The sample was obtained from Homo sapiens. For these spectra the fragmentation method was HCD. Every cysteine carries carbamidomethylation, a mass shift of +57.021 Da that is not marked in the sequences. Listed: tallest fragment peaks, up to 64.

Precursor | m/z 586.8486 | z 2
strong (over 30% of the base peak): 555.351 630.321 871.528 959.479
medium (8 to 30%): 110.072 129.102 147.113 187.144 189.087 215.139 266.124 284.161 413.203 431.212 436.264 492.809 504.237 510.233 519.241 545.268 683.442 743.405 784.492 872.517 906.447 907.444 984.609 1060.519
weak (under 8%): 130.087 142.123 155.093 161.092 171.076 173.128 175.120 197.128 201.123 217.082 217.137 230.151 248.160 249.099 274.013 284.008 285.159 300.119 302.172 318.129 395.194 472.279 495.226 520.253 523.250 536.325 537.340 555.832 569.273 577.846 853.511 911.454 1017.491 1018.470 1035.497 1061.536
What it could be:
1. TSISTKPPLTK (99%)
Modifications: none; Chemical formula: C52H93N13O17; Bond coverage: 8 of 10; From protein: Replication factor C subunit 4 (RFC4, P35249); Position in protein: 8-18; Precursor neutral mass: 1171.683 Da; Residues whose order the peaks leave open: P7-L9
Fragment matches:
- 129.102: y1-H2O
- 130.087: y1-NH3
- 147.113: y1
- 161.092: a2
- 171.076: b2-H2O
- 189.087: b2
- 230.151: y2-H2O
- 248.160: y2
- 284.161: b3-H2O
- 302.172: b3
- 436.264: y8 2+
- 492.809: y9 2+
- 536.325: y10 2+
- 537.340: y5-H2O
- 555.351: y5
- 577.846: p-H2O 2+
- 683.442: y6
- 784.492: y7
- 853.511: y8-H2O
- 871.528: y8
- 984.609: y9